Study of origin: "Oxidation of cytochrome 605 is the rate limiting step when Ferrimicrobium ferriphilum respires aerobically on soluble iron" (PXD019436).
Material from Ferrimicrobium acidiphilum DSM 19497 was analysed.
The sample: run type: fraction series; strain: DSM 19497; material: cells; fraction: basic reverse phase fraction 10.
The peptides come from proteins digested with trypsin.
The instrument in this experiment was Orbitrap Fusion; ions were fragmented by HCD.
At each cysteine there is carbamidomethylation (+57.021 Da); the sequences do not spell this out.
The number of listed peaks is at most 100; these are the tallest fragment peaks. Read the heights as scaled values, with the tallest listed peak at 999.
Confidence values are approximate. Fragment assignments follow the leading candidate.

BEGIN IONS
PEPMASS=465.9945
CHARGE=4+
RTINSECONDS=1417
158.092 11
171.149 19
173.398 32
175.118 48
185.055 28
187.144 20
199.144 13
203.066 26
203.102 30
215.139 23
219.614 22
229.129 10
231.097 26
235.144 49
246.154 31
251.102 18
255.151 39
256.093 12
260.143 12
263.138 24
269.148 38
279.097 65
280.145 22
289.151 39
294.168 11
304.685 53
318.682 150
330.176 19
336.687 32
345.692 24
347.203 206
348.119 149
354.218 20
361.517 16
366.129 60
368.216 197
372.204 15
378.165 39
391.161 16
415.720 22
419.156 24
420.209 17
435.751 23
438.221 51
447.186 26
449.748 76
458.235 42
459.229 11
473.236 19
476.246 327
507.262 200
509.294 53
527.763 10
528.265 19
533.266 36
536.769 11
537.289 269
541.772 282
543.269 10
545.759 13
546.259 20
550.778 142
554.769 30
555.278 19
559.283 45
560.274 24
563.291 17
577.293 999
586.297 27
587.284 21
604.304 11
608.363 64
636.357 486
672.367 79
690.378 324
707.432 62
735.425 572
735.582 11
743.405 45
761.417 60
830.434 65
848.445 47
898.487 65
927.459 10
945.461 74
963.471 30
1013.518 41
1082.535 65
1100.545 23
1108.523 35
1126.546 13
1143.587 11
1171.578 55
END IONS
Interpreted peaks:
- 175.118: y1
- 246.154: y2
- 347.203: y3
- 476.246: y4
- 577.293: y5
- 289.151: y5(2+)
- 690.378: y6
- 345.692: y6(2+)
- 761.417: y7
- 848.445: y8
- 963.471: y9
- 1126.546: y10
- 294.168: b2
- 438.221: b4
- 219.614: b4(2+)
- 537.289: b5
- 269.148: b5(2+)
- 636.357: b6
- 318.682: b6(2+)
- 735.425: b7
- 368.216: b7(2+)
- 898.487: b8
- 449.748: b8(2+)
- 1013.518: b9
- 507.262: b9(2+)
- 1100.545: b10
- 550.778: b10(2+)
- 1171.578: b11
- 586.297: b11(2+)
- 158.092: y1-NH3
- 229.129: y2-NH3
- 330.176: y3-NH3
- 458.235: y4-H2O
- 559.283: y5-H2O
- 280.145: y5-H2O(2+)
- 672.367: y6-H2O
- 336.687: y6-H2O(2+)
- 743.405: y7-H2O
- 372.204: y7-H2O(2+)
- 830.434: y8-H2O
- 415.720: y8-H2O(2+)
- 945.461: y9-H2O
- 473.236: y9-H2O(2+)
- 1108.523: y10-H2O
- 554.769: y10-H2O(2+)
- 604.304: y11-H2O(2+)
- 420.209: b4-H2O
- 260.143: b5-H2O(2+)
- 1082.535: b10-H2O
- 541.772: b10-H2O(2+)
- 509.294: a5
- 608.363: a6
- 707.432: a7
- 1143.587: a11
- 171.149: internal-VV-CO
- 185.055: internal-DS-H2O
- 187.144: internal-LT-CO
- 199.144: internal-VV
- 203.066: internal-DS
- 203.102: internal-TE-CO
- 215.139: internal-LT
- 231.097: internal-TE
- 235.144: internal-VY-CO
- 251.102: internal-YD-CO
- 263.138: internal-VY
- 279.097: internal-YD
- 348.119: internal-YDS-H2O
- 366.129: internal-YDS
- 378.165: internal-VYD
Match: RHGSVVVYDSALTETAR
ID confidence: secure
Modified residues: none
Calculated mass: 1859.9490 Da
Mass error: -0.0 ppm
Cleavages seen: 14 of 16
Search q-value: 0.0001
Observed mass: 1859.949 Da
Stretches of unproven order: R1-H2, G3-S4